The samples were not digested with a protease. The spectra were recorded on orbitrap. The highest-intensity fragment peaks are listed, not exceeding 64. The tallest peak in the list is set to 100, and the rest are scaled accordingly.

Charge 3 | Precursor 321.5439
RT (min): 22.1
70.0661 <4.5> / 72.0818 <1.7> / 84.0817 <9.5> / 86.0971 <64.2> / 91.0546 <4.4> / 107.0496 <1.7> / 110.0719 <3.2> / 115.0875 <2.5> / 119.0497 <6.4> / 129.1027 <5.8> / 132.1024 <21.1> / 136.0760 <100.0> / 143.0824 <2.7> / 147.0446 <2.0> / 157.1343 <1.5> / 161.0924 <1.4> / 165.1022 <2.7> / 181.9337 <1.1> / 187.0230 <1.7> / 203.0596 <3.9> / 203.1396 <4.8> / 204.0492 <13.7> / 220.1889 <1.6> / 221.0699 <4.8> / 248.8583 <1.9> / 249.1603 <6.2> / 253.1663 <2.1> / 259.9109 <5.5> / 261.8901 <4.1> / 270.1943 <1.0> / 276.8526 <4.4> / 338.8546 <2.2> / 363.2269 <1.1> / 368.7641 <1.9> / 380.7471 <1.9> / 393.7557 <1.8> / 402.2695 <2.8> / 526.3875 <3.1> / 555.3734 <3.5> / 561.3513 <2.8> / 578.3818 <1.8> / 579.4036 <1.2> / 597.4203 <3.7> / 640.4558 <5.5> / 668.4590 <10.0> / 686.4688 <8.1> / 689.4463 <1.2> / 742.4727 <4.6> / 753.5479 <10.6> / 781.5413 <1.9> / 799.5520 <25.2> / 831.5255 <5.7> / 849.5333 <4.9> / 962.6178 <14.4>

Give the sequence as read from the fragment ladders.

From precursor m/z 321.5439 and charge 3+, the neutral mass comes to 961.610 Da.

y series, C-terminal residue first, counted from water plus a proton (19.018):
y1 132.1024: +113.0846 = L/I
y2 203.1396: +71.0372 = A
y4 402.2695: +199.1299 = a gap that could be A + K
y6 686.4688: +284.1993 = a gap that could be K + R
y7 799.5520: +113.0832 = L/I
Final y -> MH+: 163.07 = Y

Starting from a proton (1.007), the b series reads from the N-terminus:
b 561.3513: +560.3440 = a gap that this step does not resolve
b 689.4463: +128.0950 = K
b 831.5255: +142.0792 = maybe A + A
Interval from the last b ion to the full peptide (MH+ less H2O): 113.08 = L/I

Joining the ladders at b 689.4463 and y 203.1396: 71.04 = A

Partial sequence: YL(284.1993 Da)KAAL. Any L could be I.

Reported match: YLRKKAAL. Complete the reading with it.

Gap 284.1993 -> RK (284.196)
Calculated mass 961.607 Da; observed 961.610 Da.

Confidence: 99%
Labelled peaks: 132.1024 (y1); 203.1396 (y2); 402.2695 (y4); 686.4688 (y6); 799.5520 (y7); 561.3513 (b4); 689.4463 (b5); 380.7471 (b6++); 831.5255 (b7); 742.4727 (b6-H2O); 249.1603 (a2); 962.6178 (precursor); 115.0875 (internal AA-CO); 143.0824 (internal AA); 270.1943 (internal LR); 526.3875 (internal LRKK); 84.0817 (imm(K-NH3)); 86.0971 (imm(L/I)); 136.0760 (imm(Y))